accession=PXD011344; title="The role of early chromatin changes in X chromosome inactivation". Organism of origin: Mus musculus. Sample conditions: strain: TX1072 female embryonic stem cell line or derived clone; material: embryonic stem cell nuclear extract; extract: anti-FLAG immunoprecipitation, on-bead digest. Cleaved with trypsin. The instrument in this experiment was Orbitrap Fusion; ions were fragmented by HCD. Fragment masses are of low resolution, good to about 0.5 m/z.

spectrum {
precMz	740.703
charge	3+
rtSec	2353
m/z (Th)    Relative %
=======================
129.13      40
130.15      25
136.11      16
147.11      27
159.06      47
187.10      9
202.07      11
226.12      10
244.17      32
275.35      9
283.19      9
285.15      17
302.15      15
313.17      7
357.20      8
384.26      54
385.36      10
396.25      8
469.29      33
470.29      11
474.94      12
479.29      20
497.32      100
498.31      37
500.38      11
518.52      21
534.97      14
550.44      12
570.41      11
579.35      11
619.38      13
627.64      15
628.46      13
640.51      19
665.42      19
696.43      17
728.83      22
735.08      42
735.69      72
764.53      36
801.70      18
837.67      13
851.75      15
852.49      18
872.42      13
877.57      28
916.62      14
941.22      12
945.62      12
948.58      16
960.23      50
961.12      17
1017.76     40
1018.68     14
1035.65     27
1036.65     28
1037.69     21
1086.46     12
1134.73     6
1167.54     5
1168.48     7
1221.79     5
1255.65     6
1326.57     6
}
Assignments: y1 +K 147.11, y2 +K 275.35, y4 +KF 550.44, y5 +D 665.42, y6 +V 764.53, y7 +L 877.57, y8 +A 948.58, y8 2+ 474.94, y9 +S 1035.65, y9 2+ 518.52, y10 +V 1134.73, y11 +S 1221.79, y14 2+ +HNE 801.70, y16 2+ +ET 916.62, y17 2+ +S 960.23, y17 3+ 640.51, y18 2+ +D 1017.76, b2 +WD 302.15, b5 +SET 619.38, b8 2+ +HNE 500.38, b9 +S 1086.46, b13 2+ 728.83, y1-H2O 129.13, b10-H2O 1167.54, b10-NH3 1168.48, b11-NH3 1255.65, b12-NH3 1326.57, b9-H2O 2+ or y14 3+ 534.97, precursor-H2O 3+ 735.08, W immonium 159.06
Potential peptides:
1. WDSETHNESVSALVDKFKK - very high
Modifications: none
Elemental formula: C98H150N26O33
Matched intensity: 45%
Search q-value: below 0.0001
Neutral mass: 2219.087 Da